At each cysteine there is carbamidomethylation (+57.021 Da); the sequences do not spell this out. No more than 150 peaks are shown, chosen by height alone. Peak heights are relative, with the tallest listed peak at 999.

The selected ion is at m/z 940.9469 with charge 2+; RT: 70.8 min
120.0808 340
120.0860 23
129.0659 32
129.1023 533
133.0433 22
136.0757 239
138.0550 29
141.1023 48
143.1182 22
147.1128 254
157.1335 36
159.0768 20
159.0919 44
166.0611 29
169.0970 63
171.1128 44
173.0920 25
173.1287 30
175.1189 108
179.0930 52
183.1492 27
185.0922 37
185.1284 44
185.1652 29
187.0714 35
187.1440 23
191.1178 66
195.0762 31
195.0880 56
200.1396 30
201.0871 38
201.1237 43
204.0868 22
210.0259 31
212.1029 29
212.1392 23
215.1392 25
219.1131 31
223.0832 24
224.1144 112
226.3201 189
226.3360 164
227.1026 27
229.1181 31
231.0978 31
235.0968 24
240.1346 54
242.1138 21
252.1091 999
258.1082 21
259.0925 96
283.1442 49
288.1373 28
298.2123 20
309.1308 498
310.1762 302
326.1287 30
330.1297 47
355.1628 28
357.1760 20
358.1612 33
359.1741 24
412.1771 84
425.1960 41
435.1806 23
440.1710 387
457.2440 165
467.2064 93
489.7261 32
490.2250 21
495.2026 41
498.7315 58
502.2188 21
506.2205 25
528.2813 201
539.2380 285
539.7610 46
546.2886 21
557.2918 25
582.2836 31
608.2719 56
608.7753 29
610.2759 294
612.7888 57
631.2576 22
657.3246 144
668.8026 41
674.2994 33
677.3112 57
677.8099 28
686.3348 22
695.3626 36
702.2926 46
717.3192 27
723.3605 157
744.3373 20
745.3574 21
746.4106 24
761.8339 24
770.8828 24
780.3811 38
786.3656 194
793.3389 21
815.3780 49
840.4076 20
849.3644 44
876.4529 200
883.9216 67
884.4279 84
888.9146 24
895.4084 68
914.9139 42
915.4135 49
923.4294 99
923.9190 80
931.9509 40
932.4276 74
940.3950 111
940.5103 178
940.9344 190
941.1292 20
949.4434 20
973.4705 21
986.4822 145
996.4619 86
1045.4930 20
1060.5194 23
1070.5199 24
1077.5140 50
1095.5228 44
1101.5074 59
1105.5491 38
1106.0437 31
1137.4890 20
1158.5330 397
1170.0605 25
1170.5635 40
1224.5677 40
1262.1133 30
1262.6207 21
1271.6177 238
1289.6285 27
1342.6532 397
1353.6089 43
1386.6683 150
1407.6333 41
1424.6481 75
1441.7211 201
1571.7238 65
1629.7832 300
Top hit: NHGMVALGDTVEEAFYK 99%
Chemical formula: C83H125N21O27S
Precursor mass error: +1.0 ppm
Explained intensity: 70%
Bond coverage: 16 of 16
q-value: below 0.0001
Order not fixed by the main ion series: none
Assigned peaks: 120.0808 imm. F, 129.1023 y(1)-H2O, 136.0757 imm. Y, 143.1182 internal-VA-CO, 147.1128 y(1), 157.1335 internal-AL-CO, 171.1128 internal-VA, 173.0920 internal-EA-CO, 173.1287 internal-TV-CO, 185.1284 internal-AL, 191.1178 internal-AF-CO, 195.0880 internal-HG, 201.0871 internal-EA, 201.1237 internal-TV, 219.1131 internal-AF, 224.1144 a(2), 229.1181 internal-VE, 231.0978 internal-EE-CO, 252.1091 b(2), 259.0925 internal-EE, 288.1373 internal-GMV, 309.1308 b(3), 310.1762 y(2), 326.1287 internal-HGM, 330.1297 internal-EEA, 357.1760 internal-ALGD, 358.1612 internal-VEE, 359.1741 internal-GMVA, 412.1771 a(4), 425.1960 internal-HGMV, 440.1710 b(4), 457.2440 y(3), 489.7261 b(10)-H2O++, 490.2250 b(10)-H2O++ M+1, 498.7315 b(10)++, 528.2813 y(4), 539.2380 b(5), 582.2836 a(6), 610.2759 b(6), 612.7888 b(12)++, 657.3246 y(5), 677.3112 b(13)++, 677.8099 b(13)++ M+1, 695.3626 a(7), 723.3605 b(7), 780.3811 b(8), 786.3656 y(6), 883.9216 y(16)++, 884.4279 y(16)++ M+1, 895.4084 b(9), 932.4276 p-NH3++, 986.4822 y(8), 996.4619 b(10), 1077.5140 b(11)-H2O, 1095.5228 b(11), 1101.5074 y(9), 1158.5330 y(10), 1224.5677 b(12), 1271.6177 y(11), 1342.6532 y(12), 1353.6089 b(13), 1407.6333 b(14)-NH3, 1424.6481 b(14), 1441.7211 y(13), 1571.7238 b(15), 1629.7832 y(15)

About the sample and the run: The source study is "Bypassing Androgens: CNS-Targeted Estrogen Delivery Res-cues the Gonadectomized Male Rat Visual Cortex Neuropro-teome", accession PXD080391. The analysed material came from Rattus norvegicus. Sample details: strain: Brown Norway; material: visual cortex; treatment: orchiectomy. Proteins were cut into peptides with trypsin. MS/MS acquired on Orbitrap Exploris 480.